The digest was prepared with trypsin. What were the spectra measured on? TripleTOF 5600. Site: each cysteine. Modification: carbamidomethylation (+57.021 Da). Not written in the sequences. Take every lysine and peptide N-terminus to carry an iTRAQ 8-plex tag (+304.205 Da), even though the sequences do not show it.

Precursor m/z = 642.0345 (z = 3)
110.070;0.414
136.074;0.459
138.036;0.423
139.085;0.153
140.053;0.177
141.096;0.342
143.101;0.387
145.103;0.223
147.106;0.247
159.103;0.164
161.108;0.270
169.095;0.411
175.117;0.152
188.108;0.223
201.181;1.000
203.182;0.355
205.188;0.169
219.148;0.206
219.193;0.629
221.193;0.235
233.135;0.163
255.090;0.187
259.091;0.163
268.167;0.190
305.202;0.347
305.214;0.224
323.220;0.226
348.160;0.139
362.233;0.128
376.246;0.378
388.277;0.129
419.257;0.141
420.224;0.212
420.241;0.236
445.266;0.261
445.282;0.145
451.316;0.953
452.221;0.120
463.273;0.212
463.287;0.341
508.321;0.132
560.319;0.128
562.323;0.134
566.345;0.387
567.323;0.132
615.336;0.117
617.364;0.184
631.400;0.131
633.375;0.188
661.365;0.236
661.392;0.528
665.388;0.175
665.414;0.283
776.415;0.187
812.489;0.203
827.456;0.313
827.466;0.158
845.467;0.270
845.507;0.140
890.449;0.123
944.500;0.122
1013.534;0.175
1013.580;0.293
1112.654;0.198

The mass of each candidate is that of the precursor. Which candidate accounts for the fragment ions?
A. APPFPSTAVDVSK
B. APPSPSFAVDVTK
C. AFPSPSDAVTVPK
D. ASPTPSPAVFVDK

It is D, ASPTPSPAVFVDK. Match counts for b and y ions: 2 for A, 2 for B, 2 for C and 8 for D.

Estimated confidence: 99%
Assignments:
451.316	y1
661.392	b4
566.345	y2
376.246	b1
463.287	b2
827.456	b6-H2O
665.414	y3
845.467	b6
445.266	b2-H2O
305.214	tag ion
812.489	y4
268.167	int PAV